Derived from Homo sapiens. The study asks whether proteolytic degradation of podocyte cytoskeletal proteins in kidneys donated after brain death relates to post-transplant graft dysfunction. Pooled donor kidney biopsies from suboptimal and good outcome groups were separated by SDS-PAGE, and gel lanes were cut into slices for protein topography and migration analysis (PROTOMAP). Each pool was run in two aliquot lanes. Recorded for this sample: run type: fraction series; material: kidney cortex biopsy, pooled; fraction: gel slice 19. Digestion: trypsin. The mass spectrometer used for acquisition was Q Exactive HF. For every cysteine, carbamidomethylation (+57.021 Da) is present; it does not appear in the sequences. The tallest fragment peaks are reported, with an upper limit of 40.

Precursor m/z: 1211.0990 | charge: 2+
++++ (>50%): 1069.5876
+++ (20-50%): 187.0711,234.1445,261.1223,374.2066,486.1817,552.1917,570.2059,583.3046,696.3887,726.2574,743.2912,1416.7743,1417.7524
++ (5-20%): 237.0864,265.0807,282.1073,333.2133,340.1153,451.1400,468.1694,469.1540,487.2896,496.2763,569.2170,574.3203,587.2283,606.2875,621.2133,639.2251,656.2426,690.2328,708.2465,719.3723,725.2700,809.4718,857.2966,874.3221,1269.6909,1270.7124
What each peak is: y9 = 1069.5876, y5 = 583.3046, internal IPY = 374.2066, y12 = 1416.7743, b5-NH3 = 570.2059, y6 = 696.3887, b7-H2O = 743.2912, internal EG = 187.0711, b4 = 486.1817, y2 = 234.1445, internal PY = 261.1223, y4 = 496.2763, b2-H2O = 282.1073, b8-H2O = 874.3221, internal PYIIS = 574.3203, b4-NH3 = 469.1540, y11 = 1269.6909, y7 = 809.4718, b5 = 587.2283, b6-H2O = 656.2426, b5-H2O = 569.2170, y3 = 333.2133, internal IPYI = 487.2896, b3-NH3 = 340.1153, b4-H2O = 468.1694
Suggested sequence: [Acetyl]-QEGETSSMIFSIPYIISYVSK
How sure: 35%
Also possible: other (65%)
Observed mass: 2420.183 Da